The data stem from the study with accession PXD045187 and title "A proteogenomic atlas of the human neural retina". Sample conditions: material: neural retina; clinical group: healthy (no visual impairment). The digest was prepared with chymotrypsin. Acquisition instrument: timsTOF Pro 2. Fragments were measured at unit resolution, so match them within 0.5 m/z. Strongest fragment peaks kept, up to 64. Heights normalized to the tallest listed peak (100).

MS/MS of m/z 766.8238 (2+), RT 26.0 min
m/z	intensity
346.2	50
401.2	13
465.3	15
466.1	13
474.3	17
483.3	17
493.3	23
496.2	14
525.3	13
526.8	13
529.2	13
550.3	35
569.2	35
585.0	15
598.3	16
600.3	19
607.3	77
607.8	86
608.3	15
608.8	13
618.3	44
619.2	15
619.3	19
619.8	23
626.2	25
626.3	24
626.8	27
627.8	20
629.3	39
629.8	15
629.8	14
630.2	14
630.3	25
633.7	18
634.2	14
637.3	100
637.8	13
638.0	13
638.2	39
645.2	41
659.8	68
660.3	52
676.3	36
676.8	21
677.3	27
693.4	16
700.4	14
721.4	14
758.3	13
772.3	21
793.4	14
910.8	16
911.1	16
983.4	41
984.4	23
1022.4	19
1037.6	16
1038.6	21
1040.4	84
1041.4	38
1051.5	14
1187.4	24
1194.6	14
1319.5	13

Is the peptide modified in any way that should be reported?
Yes, list carbamidomethylation on C9.

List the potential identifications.
TIMFGPDKC[Carbamidomethyl]GEDY (firm)

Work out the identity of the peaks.
- 983.4: y8
- 1040.4: y9
- 1187.4: y10
- 659.8: y11 2+
- 346.2: b3
- 493.3: b4
- 550.3: b5
- 676.3: b12 2+
- 1022.4: y9-H2O
- 465.3: a4
- 483.3: y4 or y8-H2O 2+
- 984.4: y8 M+1
- 1041.4: y9 M+1

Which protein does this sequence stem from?
Calnexin (CANX, P27824), residues 186 to 198.

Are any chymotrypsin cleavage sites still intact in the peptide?
1, C-terminal to F4.